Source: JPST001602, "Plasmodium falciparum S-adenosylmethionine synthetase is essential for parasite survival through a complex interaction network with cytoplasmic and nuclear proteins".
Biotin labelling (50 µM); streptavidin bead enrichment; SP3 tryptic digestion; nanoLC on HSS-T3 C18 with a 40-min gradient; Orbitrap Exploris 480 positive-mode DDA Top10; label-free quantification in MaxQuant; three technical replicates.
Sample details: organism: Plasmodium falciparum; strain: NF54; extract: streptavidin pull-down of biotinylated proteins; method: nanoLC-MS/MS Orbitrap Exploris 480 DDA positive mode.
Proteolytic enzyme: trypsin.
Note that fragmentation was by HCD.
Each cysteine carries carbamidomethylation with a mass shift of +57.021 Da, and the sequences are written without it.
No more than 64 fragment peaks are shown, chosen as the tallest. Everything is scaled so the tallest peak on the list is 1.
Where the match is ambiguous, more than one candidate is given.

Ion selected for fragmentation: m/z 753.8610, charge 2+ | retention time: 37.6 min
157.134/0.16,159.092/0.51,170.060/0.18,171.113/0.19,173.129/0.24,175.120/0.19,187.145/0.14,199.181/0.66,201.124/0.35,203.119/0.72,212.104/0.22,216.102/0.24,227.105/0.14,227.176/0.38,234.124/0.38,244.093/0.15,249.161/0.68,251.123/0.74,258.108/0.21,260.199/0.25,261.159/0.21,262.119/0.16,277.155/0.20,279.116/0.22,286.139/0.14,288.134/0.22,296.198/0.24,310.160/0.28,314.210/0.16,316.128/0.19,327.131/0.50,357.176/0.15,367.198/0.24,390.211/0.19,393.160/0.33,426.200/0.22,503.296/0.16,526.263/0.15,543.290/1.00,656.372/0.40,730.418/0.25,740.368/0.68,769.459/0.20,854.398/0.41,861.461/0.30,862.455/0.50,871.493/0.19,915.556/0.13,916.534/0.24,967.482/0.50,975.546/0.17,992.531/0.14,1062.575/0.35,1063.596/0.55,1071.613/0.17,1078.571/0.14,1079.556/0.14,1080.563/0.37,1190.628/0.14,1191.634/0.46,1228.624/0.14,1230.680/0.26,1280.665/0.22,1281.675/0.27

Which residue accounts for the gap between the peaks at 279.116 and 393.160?
The difference is 114.044, which corresponds to asparagine (N), residue mass 114.043.

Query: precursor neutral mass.
1505.707 Da, found by subtracting 1.00728 from the m/z and multiplying the difference by 2.

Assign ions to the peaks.
367.198  y3 +YGK
740.368  y6 +PEF
854.398  y7 +N
967.482  y8 +I
1228.624  y10 +NF
279.116  b2 +FM
393.160  b3 +N
251.123  a2

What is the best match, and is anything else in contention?
FMNFINPEFYGK, 99%
Further peaks fit a co-eluting peptide: GDATVFFILPNQGK, 2+, precursor 753.90. Ions: b3 244.093, y5 543.290, y6 656.372, y7 769.459, y9 1063.596